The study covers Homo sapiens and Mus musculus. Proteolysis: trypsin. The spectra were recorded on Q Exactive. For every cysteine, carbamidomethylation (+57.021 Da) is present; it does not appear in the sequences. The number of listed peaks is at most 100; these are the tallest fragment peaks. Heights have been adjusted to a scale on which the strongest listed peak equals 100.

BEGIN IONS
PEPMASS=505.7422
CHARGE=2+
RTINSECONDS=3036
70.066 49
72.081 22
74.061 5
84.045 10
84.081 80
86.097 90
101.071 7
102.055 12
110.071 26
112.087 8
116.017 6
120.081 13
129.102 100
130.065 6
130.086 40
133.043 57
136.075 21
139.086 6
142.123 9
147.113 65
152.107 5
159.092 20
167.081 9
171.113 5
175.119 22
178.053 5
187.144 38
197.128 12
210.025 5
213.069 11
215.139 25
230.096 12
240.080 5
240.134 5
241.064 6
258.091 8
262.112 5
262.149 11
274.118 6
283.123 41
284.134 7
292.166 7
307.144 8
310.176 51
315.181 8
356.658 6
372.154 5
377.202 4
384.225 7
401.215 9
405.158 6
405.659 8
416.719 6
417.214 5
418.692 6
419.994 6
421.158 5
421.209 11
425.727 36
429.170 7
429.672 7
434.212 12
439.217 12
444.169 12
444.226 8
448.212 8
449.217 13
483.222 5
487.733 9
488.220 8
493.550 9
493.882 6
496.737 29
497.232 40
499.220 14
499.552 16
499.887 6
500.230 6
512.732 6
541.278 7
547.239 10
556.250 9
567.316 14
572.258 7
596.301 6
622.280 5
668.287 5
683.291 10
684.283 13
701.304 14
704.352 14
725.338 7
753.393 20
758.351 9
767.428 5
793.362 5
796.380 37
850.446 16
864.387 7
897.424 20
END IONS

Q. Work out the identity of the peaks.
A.
* 147.113 = y1
* 310.176 = y2
* 439.217 = y3
* 567.316 = y4
* 753.393 = y5
* 377.202 = y5(2+)
* 850.446 = y6
* 425.727 = y6(2+)
* 258.091 = b2
* 444.169 = b3
* 572.258 = b4
* 701.304 = b5
* 129.102 = y1-18
* 130.086 = y1-17
* 292.166 = y2-18
* 421.209 = y3-18
* 416.719 = y6-18(2+)
* 417.214 = y6-17(2+)
* 240.080 = b2-18
* 683.291 = b5-18
* 684.283 = b5-17
* 133.043 = a1
* 230.096 = a2
* 496.737 = p-18(2+)
* 497.232 = p-17(2+)
* 444.226 = int(WKE)
* 541.278 = int(PWKE)
* 70.066 = imm(P)
* 84.045 = imm(E-18)
* 84.081 = imm(K-17)
* 102.055 = imm(E)
* 136.075 = imm(Y)
* 159.092 = imm(W)

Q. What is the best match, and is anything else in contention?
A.
1. CPWKEYK, almost certain, 99%